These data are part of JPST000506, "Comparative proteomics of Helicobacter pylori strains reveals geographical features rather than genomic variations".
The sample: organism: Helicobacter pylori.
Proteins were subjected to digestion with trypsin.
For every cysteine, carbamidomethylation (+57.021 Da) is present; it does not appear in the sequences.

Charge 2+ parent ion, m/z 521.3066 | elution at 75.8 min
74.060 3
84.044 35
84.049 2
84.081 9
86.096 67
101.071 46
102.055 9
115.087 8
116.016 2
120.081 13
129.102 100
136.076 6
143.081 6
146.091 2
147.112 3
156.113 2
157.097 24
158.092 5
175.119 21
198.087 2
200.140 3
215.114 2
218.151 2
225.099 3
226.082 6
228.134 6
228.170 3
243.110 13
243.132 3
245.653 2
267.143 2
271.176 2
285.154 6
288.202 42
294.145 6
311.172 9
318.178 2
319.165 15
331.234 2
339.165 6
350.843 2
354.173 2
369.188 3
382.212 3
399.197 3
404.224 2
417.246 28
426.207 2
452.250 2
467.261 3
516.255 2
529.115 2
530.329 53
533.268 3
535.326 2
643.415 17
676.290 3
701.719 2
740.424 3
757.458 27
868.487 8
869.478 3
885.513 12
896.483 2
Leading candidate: GVQNILELR - medium, 70%; or GVQNLLELR - very low, 25%
Neutral mass: 1040.599 Da
Fragment annotation, taking the likeliest candidate: y1 = 175.119; y2 = 288.202; y3 = 417.246; y4 = 530.329; y5 = 643.415; y6 = 757.458; y7 = 885.513; b2 = 157.097; b3 = 285.154; b4 = 399.197; y1-NH3 = 158.092; y2-NH3 = 271.176; y6-NH3 = 740.424; y7-NH3 = 868.487; b3-H2O = 267.143; a2 = 129.102; int VQ-CO = 200.140; int QN-CO = 215.114; int VQ = 228.134; int QN = 243.110; int LE = 243.132; E-H2O immonium = 84.044; L/I immonium = 86.096; Q immonium = 101.071; E immonium = 102.055